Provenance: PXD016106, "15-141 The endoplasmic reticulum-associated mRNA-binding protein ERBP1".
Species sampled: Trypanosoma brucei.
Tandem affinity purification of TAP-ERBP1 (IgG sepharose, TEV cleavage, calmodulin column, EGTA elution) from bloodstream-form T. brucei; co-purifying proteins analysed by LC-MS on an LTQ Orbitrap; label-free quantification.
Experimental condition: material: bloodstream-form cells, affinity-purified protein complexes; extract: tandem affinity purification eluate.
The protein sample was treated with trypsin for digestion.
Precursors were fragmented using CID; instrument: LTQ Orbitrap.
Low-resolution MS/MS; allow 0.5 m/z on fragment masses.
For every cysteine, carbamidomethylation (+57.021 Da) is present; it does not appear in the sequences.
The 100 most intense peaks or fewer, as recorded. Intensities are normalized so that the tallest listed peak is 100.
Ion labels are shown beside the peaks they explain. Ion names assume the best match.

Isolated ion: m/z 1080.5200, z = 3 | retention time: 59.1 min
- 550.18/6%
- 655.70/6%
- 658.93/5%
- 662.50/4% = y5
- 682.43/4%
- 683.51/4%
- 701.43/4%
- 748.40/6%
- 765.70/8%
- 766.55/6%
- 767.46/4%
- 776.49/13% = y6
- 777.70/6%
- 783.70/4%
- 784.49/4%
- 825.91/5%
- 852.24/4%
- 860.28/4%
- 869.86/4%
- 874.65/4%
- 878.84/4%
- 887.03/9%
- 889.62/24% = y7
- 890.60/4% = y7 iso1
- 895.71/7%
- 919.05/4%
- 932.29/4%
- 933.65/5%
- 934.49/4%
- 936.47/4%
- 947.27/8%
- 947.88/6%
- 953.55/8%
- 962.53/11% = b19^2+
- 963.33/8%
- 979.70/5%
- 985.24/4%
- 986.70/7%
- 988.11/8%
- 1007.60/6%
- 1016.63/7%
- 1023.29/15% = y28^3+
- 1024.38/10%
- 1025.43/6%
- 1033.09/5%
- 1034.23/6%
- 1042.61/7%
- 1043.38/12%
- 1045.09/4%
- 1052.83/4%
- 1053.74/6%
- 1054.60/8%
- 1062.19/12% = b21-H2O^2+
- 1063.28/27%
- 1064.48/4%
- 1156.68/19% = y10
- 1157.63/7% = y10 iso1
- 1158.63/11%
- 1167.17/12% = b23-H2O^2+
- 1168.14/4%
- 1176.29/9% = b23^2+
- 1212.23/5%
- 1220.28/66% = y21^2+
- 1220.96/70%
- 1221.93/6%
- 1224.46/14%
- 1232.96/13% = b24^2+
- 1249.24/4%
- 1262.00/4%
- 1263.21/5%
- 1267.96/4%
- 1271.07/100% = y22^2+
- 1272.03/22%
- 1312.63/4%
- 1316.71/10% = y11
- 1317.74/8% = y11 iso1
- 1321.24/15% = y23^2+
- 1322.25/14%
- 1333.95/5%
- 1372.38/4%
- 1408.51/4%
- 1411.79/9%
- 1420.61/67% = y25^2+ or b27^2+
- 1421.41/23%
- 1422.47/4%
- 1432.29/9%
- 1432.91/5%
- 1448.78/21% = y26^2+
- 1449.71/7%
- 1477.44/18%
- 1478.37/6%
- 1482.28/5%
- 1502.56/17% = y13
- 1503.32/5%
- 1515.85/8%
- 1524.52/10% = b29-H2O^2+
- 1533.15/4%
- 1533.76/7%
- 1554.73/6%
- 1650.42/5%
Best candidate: GDNGGPTTTPEELAHLFADCGPILNCTLLR
Reliability: 99%
Modified residues: only the fixed ones | Precursor mass error: -0.2 ppm | Matched intensity: 43% | Bond coverage: 11 of 29 | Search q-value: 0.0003 | Protein: RNA-binding protein, putative (Tb08.11J15.100, Q57YP5) | Species: Trypanosoma brucei | Observed mass: 3238.538 Da | Order not fixed by the main ion series: G1-D2, N3-G4, G5-T7, P10-F17, A18-D19, G21-I23, C26-R30